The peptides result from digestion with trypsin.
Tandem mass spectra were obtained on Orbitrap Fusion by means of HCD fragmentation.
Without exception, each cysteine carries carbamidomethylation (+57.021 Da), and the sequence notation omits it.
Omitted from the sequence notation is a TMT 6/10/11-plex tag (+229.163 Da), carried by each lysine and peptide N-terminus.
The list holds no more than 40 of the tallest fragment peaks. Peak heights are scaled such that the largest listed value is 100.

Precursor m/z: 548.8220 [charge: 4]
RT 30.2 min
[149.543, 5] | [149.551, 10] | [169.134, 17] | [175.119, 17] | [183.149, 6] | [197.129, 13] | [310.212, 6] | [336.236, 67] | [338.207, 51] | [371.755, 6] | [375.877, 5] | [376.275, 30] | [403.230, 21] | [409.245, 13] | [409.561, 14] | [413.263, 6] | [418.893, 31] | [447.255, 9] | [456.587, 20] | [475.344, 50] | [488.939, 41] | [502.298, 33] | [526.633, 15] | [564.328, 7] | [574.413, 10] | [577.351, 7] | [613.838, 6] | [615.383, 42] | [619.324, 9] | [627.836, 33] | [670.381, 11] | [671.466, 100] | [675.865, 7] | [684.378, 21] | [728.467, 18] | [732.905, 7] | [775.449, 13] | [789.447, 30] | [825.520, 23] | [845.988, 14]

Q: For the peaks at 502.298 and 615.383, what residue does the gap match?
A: Between the peaks lies a gap of 113.085, matching leucine or isoleucine (L/I), for which the residue mass is 113.084.

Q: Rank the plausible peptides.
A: ERPDRLEEIPLLVLDR
Chance of being right: 0.99
Other possibilities: -

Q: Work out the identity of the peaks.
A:
y5+: 615.383
b10+++: 488.939
y4+: 502.298
b8++: 627.836
b8+++: 418.893
b11++: 789.447
y7+: 825.520
b9++: 684.378
y3+: 403.230
b9+++: 456.587
y6+: 728.467
y1+: 175.119
b11+++: 526.633
b12++: 845.988
b8-NH3++: 619.324
b12+++: 564.328
b9-NH3++: 675.865
b10++: 732.905
y7++: 413.263
b7+++: 375.877

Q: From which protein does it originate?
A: Uncharacterized protein C1orf202 (C1orf202, A0A1W2PPE3), residues 109 to 124.